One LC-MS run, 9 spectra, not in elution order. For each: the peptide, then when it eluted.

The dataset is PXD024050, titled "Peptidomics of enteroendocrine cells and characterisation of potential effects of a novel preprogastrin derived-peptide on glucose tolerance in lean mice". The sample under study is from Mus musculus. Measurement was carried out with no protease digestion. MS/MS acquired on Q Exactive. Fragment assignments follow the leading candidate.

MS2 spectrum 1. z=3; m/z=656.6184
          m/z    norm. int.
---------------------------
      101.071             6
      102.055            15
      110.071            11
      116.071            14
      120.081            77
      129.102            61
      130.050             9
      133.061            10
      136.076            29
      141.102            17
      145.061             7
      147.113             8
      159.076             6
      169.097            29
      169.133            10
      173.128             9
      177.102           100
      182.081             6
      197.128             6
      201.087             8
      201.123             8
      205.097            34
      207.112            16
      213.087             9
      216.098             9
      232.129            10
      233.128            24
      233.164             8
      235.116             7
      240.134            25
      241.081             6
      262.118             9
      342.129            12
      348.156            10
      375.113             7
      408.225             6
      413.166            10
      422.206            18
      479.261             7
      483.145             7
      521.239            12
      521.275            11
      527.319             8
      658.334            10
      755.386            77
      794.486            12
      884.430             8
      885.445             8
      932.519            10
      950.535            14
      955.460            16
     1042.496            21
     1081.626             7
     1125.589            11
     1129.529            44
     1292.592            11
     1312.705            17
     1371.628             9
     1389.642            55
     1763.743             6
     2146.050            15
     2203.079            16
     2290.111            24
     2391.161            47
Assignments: y1 +K (147.113) | y4 +SGM (422.206) | y5 +V (521.275) | y6 +H (658.334) | y7 +P (755.386) | y8 +E (884.430) | y9 +A (955.460) | y10 +S (1042.496) | y11 +S (1129.529) | y12 +Y (1292.592) | y13 +P (1389.642) | y17 (1763.743) | b2 +GF (205.097) | b3 +G (262.118) | y1-H2O (129.102) | y13-H2O (1371.628) | a2 (177.102) | GS internal (145.061) | SA internal (159.076) | AE internal (201.087) | DP internal (213.087) | PYS internal (348.156) | GSDD internal (375.113) | imm E (102.055) | imm H (110.071) | imm F (120.081) | imm Y (136.076)
ID: GFGSDDPYSSAEPHVSGMK [almost certain]
Eluted at 40.5 min

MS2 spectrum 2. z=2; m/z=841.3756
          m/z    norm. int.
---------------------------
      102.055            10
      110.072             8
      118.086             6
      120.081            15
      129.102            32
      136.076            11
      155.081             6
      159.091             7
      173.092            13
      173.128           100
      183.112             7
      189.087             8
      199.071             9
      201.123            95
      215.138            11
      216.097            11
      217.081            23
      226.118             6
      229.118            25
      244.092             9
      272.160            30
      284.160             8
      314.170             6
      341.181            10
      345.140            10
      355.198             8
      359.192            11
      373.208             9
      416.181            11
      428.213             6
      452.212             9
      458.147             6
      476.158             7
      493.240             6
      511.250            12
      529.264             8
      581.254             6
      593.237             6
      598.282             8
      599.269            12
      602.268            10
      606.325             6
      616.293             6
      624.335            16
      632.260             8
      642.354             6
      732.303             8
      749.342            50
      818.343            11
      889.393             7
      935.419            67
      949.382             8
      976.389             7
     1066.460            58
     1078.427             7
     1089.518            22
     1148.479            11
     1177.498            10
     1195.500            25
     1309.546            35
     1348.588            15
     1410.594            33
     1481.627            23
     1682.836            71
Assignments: y1 +V (118.086) | y6 (593.237) | y7 +R (749.342) | y8 +W (935.419) | y9 +M (1066.460) | y10 +E (1195.500) | y11 +N (1309.546) | y12 +T (1410.594) | y13 +A (1481.627) | b2 +SL (201.123) | b3 +A (272.160) | b4 +T (373.208) | b6 +NE (616.293) | b9 +MWR (1089.518) | b12 +SGD (1348.588) | y2-H2O (229.118) | y10-H2O (1177.498) | b2-H2O (183.112) | b4-H2O (355.198) | b6-H2O (598.282) | b6-NH3 (599.269) | a2 (173.128) | AT-H2O internal (155.081) | AT internal (173.092) | SE-CO internal (189.087) | SE-H2O internal (199.071) | TN internal (216.097) | SE internal (217.081) | NE internal (244.092) | TNE internal (345.140) | imm E (102.055) | imm W (159.091)
ID: SLATNEMWRSGDSEV [almost certain]
Eluted at 45.8 min

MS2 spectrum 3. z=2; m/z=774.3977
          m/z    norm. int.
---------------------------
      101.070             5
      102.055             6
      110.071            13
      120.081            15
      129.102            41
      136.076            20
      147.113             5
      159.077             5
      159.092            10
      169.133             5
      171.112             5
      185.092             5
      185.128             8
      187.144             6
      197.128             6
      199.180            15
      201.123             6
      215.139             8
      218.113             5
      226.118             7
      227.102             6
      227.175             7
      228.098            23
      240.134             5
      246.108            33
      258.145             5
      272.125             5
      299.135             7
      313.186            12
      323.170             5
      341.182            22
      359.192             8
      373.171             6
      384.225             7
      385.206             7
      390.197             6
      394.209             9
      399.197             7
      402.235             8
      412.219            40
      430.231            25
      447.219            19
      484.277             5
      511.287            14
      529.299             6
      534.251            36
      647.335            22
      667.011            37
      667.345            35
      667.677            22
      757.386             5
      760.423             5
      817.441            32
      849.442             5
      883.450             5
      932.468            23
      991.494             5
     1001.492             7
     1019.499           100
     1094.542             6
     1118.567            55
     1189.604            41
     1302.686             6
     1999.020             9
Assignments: y1 +K (147.113) | y3 +NE (390.197) | y4 +G (447.219) | y5 +S (534.251) | y6 +L (647.335) | y7 +L (760.423) | y8 +G (817.441) | y9 +D (932.468) | y10 +S (1019.499) | y11 +V (1118.567) | y12 +A (1189.604) | y13 +L (1302.686) | b3 +SGT (246.108) | b4 +L (359.192) | b5 +A (430.231) | b6 +V (529.299) | y1-H2O (129.102) | y2-H2O (258.145) | y3-NH3 (373.171) | y10-H2O (1001.492) | b3-H2O (228.098) | b4-H2O (341.182) | b5-H2O (412.219) | b6-H2O (511.287) | b10-H2O (883.450) | a3 (218.113) | a5 (402.235) | GT internal (159.077) | AV internal (171.112) | LA internal (185.128) | TL-CO internal (187.144) | TL-H2O internal (197.128) | LL-CO internal (199.180) | LS internal (201.123) | TL internal (215.139) | LL internal (227.175) | imm E (102.055)
ID: SGTLAVSDGLLSGNEK [almost certain]
Eluted at 45.7 min

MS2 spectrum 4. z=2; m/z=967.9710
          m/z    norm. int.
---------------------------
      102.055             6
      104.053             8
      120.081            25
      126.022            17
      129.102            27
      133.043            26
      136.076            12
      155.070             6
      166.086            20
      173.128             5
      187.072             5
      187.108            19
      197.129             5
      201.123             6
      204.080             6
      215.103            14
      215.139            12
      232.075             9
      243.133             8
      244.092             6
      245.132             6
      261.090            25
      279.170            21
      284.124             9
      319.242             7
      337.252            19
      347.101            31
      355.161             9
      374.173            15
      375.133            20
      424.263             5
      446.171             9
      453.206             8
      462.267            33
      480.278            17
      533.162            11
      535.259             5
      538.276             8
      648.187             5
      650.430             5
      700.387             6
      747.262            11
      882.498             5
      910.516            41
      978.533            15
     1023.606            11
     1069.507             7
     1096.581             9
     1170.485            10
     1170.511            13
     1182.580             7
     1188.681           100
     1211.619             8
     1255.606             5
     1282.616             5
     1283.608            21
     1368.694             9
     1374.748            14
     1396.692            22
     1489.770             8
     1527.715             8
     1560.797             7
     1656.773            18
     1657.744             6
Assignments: y1 +F (166.086) | y2 +L (279.170) | y10 (1188.681) | y12 +GE (1374.748) | y13 +D (1489.770) | y14 +A (1560.797) | b2 +DV (215.103) | b3 +C[Carbamidomethyl] (375.133) | b4 +A (446.171) | b7 +DGE (747.262) | b11 (1170.511) | b12 +I (1283.608) | b13 +I (1396.692) | b14 +M (1527.715) | b15 +E (1656.773) | a2 (187.108) | a12 (1255.606) | a13 (1368.694) | AD internal (187.072) | C[Carbamidomethyl]A-CO internal (204.080) | EL-CO internal (215.139) | C[Carbamidomethyl]A internal (232.075) | EL internal (243.133) | ADG internal (244.092) | IM internal (245.132) | ME internal (261.090) | GEP internal (284.124) | C[Carbamidomethyl]AD internal (347.101) | IME internal (374.173) | PLGR internal (424.263) | PLGRII internal (650.430) | imm E (102.055) | imm M (104.053) | imm F (120.081) | imm C(cam) (133.043)
ID: DVC[Carbamidomethyl]ADGEPLGRIIMELF [almost certain]
Eluted at 91.4 min

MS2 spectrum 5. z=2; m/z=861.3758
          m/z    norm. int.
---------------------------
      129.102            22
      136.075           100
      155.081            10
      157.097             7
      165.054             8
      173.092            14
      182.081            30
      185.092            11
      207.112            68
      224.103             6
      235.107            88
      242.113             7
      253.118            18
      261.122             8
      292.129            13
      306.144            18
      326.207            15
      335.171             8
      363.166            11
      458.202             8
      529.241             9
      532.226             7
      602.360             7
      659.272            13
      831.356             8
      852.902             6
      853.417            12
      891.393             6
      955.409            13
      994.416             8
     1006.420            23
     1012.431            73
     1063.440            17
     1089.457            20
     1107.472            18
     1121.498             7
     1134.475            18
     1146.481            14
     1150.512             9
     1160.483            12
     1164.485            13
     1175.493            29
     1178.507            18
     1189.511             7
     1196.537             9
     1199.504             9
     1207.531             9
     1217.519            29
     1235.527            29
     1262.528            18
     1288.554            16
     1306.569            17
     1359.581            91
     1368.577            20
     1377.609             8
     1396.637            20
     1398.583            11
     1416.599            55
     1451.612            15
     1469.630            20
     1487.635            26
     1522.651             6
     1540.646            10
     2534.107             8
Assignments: y1 +Y (182.081) | y2 +A (253.118) | y9 (955.409) | y10 +G (1012.431) | y11 +Y (1175.493) | y12 +S (1262.528) | y13 +P (1359.581) | y14 +G (1416.599) | y15 +A (1487.635) | b2 +YA (235.107) | b3 +A (306.144) | b4 +G (363.166) | b12 (1196.537) | b14 +GD (1368.577) | b15 +T (1469.630) | y10-H2O (994.416) | y14-H2O (1398.583) | b6-H2O (529.241) | b15-H2O (1451.612) | b16-H2O (1522.651) | a2 (207.112) | a4 (335.171) | GP internal (155.081) | PS-CO internal (157.097) | TA internal (173.092) | PS internal (185.092) | GPS-H2O internal (224.103) | GPS internal (242.113) | imm Y (136.075)
ID: YAAGPSYGGRSEGDTAY [almost certain]
Eluted at 34.9 min

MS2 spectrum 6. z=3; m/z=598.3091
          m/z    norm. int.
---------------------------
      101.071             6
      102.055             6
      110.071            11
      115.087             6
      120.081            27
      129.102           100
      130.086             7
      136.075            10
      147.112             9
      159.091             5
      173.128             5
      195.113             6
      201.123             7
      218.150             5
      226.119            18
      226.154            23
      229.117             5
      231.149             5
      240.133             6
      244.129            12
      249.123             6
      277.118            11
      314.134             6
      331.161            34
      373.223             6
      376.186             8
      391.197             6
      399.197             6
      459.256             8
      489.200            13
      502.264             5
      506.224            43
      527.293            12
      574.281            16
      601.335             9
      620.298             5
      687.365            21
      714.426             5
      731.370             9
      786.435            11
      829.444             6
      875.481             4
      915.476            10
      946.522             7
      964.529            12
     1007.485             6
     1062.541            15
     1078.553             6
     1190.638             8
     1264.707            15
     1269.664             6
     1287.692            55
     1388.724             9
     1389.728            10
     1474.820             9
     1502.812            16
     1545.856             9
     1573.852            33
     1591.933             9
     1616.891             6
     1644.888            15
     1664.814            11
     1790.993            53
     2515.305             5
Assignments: y3 +PQS (331.161) | y4 +K (459.256) | y5 +D (574.281) | y6 +I (687.365) | y7 +V (786.435) | y8 +E (915.476) | y9 +F (1062.541) | y10 +K (1190.638) | y11 +P (1287.692) | y14 +FDD (1664.814) | b3 +KFD (391.197) | b4 +D (506.224) | b6 +PK (731.370) | b8 +FE (1007.485) | y3-NH3 (314.134) | b4-NH3 (489.200) | PKF internal (373.223) | FEV internal (376.186) | PKFE internal (502.264) | PKFEV internal (601.335) | imm Q (101.071) | imm E (102.055) | imm F (120.081)
ID: KFDDPKFEVIDKPQS [highly likely]
Eluted at 38.9 min

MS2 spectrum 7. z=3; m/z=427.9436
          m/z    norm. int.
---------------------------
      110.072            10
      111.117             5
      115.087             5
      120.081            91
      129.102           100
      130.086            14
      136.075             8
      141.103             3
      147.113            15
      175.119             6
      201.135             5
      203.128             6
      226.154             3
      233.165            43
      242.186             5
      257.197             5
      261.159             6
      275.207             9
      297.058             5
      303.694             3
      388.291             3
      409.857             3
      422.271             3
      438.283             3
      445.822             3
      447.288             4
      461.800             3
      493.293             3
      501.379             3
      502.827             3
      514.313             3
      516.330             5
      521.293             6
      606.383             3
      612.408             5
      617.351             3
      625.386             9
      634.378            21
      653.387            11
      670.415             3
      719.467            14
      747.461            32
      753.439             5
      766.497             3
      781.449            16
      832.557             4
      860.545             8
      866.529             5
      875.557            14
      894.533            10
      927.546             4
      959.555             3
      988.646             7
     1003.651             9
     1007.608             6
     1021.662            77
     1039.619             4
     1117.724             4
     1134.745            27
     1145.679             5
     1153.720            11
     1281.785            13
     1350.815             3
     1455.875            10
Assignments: y1 +K (147.113) | y2 +K (275.207) | y3 +L (388.291) | y4 +L (501.379) | y6 +HQ (766.497) | y7²⁺ +R (461.800) | y8 +V (1021.662) | y9 +I (1134.745) | b2 +FI (261.159) | b4 +VR (516.330) | b5 +H (653.387) | b6 +Q (781.449) | b7 +L (894.533) | b8 +L (1007.608) | y1-H2O (129.102) | y1-NH3 (130.086) | y2-H2O (257.197) | y5-NH3 (612.408) | y8-NH3²⁺ (502.827) | y9-NH3 (1117.724) | a2 (233.165) | a7 (866.529) | prec-NH3³⁺ (422.271) | LK internal (242.186) | VRHQ internal (521.293) | imm H (110.072) | imm F (120.081)
ID: FIVRHQLLKK [almost certain]
Eluted at 26.2 min

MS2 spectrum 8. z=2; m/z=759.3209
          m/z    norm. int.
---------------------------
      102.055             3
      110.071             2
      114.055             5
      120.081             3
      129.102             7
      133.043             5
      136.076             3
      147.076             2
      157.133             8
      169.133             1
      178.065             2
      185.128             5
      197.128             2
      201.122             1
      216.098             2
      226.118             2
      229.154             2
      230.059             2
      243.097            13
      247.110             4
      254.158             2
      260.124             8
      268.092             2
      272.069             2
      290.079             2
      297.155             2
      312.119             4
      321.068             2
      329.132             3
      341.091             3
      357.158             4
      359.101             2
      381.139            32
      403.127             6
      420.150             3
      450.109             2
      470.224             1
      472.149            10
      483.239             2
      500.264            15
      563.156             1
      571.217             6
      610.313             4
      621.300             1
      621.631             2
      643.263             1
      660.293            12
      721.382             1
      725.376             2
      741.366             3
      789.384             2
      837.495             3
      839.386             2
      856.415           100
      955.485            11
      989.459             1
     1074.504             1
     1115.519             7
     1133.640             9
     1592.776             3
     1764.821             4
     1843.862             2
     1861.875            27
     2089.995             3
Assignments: y2 +PM (247.110) | y4 +PR (500.264) | y5 +C[Carbamidomethyl] (660.293) | y7 +PV (856.415) | y8 +V (955.485) | y9 +C[Carbamidomethyl] (1115.519) | b1 +[Acetyl]-A (114.055) | b2 +E (243.097) | b3 +C[Carbamidomethyl] (403.127) | b4 +C[Carbamidomethyl] (563.156) | y4-NH3 (483.239) | y5-NH3 (643.263) | y7-NH3 (839.386) | VP-CO internal (169.133) | VP internal (197.128) | PR internal (254.158) | EC[Carbamidomethyl]-H2O internal (272.069) | EC[Carbamidomethyl] internal (290.079) | C[Carbamidomethyl]C[Carbamidomethyl] internal (321.068) | C[Carbamidomethyl]VP internal (357.158) | EC[Carbamidomethyl]C[Carbamidomethyl] internal (450.109) | PVC[Carbamidomethyl]PR internal (610.313) | imm E (102.055) | imm C(cam) (133.043)
ID: [Acetyl]-AEC[Carbamidomethyl]C[Carbamidomethyl]VPVC[Carbamidomethyl]PRPM [almost certain]
Eluted at 49.3 min

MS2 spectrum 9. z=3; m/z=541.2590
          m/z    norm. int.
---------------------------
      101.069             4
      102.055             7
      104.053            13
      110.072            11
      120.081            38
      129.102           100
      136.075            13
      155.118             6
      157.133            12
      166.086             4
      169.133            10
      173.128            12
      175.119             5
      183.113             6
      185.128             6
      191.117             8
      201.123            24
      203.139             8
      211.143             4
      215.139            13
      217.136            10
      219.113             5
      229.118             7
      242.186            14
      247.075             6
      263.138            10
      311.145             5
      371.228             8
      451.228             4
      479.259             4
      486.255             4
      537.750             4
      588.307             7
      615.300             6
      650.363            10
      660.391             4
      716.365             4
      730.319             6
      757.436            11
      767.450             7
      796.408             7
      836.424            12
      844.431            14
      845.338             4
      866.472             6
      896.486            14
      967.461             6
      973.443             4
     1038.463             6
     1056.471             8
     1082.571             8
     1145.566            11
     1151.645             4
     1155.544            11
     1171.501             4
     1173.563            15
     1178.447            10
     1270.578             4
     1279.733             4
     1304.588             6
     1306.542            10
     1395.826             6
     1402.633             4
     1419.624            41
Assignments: y2 +LA (203.139) | b2 +IK (242.186) | b3 +E (371.228) | b4 +D (486.255) | b5 +E (615.300) | b6 +D (730.319) | b7 +D (845.338) | b8 +K (973.443) | b9²⁺ +T (537.750) | b10 +V (1173.563) | b11 +M (1304.588) | b12 +D (1419.624) | y2-H2O (185.128) | b9-H2O (1056.471) | b10-H2O (1155.544) | a10 (1145.566) | imm E (102.055) | imm M (104.053)
ID: IKEDEDDKTVMDLA [almost certain]
Eluted at 40.8 min